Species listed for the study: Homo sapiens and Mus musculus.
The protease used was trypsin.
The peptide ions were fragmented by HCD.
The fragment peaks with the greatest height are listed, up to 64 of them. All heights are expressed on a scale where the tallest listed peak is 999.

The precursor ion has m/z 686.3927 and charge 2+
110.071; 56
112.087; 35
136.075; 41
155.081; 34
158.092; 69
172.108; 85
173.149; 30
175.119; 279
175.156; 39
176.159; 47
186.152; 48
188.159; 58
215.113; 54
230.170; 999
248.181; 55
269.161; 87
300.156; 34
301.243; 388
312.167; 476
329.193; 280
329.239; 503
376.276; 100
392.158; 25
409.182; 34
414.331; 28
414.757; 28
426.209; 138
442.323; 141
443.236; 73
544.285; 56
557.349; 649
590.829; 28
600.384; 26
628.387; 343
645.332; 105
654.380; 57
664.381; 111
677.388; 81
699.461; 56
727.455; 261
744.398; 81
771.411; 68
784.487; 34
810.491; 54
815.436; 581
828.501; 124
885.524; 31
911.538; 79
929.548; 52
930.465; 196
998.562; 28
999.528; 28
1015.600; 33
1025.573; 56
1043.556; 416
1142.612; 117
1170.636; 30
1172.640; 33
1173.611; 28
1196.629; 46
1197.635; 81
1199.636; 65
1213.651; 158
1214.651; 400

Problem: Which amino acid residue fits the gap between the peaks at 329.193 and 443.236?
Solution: The spacing of 114.043 matches asparagine (N), whose residue mass is 114.043.

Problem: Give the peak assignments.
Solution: 112.087 is immonium R-NH3 | 155.081 is internal PG | 158.092 is y1-NH3 | 175.119 is y1 | 215.113 is y2-NH3 | 230.170 is cleaved tag | 300.156 is internal LDA | 301.243 is a1 | 312.167 is y3-NH3 | 329.193 is y3 | 329.239 is b1 | 414.331 is a2 | 426.209 is y4-NH3 | 442.323 is b2 | 443.236 is y4 | 544.285 is y5 | 557.349 is b3 | 628.387 is b4 | 645.332 is y6 | 677.388 is precursor-H2O²⁺ | 699.461 is a5 | 727.455 is b5 | 744.398 is y7 | 810.491 is b6-H2O | 815.436 is y8 | 828.501 is b6 | 911.538 is b7-H2O | 929.548 is b7 | 930.465 is y9 | 1043.556 is y10

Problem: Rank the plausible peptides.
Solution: [TMT6plex]-VLDAVTTNPGR [secure]